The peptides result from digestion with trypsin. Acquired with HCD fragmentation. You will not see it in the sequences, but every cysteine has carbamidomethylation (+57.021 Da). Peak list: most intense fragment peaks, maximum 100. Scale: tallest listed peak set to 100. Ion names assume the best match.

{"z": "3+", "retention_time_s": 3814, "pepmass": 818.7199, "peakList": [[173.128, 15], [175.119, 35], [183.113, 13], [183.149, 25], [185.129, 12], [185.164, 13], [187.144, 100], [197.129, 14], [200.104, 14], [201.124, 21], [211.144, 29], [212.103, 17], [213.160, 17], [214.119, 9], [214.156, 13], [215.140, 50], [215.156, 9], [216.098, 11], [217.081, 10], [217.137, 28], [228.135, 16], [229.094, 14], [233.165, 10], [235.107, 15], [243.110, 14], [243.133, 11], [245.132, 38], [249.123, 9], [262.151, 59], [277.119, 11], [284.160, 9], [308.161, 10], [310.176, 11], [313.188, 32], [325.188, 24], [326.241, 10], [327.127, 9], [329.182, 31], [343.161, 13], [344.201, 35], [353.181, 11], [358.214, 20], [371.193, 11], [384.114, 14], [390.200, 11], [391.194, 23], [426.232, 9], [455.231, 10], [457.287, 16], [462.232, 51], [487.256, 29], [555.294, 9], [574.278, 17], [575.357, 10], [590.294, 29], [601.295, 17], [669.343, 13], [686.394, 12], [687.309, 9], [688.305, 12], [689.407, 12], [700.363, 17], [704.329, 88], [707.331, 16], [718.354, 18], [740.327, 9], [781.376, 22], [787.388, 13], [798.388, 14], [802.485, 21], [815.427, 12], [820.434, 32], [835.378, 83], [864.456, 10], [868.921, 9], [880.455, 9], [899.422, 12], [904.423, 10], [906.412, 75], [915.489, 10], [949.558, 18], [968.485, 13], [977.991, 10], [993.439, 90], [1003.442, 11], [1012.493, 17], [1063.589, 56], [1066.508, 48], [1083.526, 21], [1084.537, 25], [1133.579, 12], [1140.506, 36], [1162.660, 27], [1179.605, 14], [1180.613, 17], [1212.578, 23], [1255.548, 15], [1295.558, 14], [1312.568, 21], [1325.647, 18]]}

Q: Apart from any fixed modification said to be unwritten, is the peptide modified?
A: The answer is no.

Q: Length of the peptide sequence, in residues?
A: 22 residues long.

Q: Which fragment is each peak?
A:
y1 +R	175.119
y2 +S	262.151
y3 +E	391.194
y4 +A	462.232
y5 +Q	590.294
y6 +N	704.329
y7 +M	835.378
y8 +A	906.412
y9 +S	993.439
y10 +F	1140.506
y11 +D	1255.548
y12 +G	1312.568
b2 +TI	215.140
b3 +N	329.182
b4 +P	426.232
b6 +LF	686.394
b7 +E	815.427
y6-17	687.309
b2-18	197.129
b7-17	798.388
a2	187.144
int INP	325.188
int EVN	343.161
int PLF	358.214
int LFE	390.200
int PLFE	487.256

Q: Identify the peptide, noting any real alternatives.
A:
1. TINPLFEVNNGDFSAMNQAESR, probability 0.99
Another precursor seems to contribute: MIVLLGEVGGVEEYK/2 at m/z 818.44, with b2 245.132, y2 310.176, b3 344.201, b4 457.287, y7 781.376, y10 1066.508